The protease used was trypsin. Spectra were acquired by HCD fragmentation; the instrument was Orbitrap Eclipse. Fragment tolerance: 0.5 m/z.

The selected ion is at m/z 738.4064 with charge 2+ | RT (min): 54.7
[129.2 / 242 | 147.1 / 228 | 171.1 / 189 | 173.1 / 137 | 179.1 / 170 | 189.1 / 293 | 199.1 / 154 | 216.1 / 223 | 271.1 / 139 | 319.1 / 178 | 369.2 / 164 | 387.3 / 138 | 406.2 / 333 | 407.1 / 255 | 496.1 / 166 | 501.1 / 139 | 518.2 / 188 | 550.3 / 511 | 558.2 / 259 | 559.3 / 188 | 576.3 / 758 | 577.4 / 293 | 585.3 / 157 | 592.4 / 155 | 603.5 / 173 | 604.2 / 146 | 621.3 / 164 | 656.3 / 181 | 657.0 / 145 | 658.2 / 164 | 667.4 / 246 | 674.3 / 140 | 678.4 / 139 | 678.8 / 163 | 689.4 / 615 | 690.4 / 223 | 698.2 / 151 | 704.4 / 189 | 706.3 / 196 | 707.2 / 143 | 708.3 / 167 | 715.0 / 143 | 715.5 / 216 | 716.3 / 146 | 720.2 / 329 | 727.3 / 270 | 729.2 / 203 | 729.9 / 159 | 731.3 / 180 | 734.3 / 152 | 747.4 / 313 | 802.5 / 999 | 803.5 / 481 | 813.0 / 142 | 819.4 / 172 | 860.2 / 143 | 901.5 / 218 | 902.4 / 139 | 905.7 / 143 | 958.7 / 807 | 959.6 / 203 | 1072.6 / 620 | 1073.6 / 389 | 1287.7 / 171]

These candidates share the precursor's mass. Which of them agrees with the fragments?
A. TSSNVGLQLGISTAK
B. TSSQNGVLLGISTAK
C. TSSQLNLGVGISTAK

(B)
Matches (b and y ions) = 7 for A, 13 for B and 8 for C.

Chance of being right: 99%
Matched peaks: 129.2 = y_1-H2O | 147.1 = y_1 | 171.1 = b_2-H2O | 189.1 = b_2 | 319.1 = y_3 | 406.2 = y_4 | 501.1 = b_5-NH3 | 518.2 = b_5 | 558.2 = b_6-NH3 | 576.3 = y_6 | 577.4 = y_6 isotope | 656.3 = b_7-H2O | 674.3 = b_7 | 689.4 = y_7 | 690.4 = y_7 isotope | 729.2 = precursor-H2O(2+) | 802.5 = y_8 | 803.5 = y_8 isotope | 901.5 = y_9 | 902.4 = y_9 isotope | 958.7 = y_10 | 959.6 = y_10 isotope | 1072.6 = y_11 | 1073.6 = y_11 isotope | 1287.7 = y_13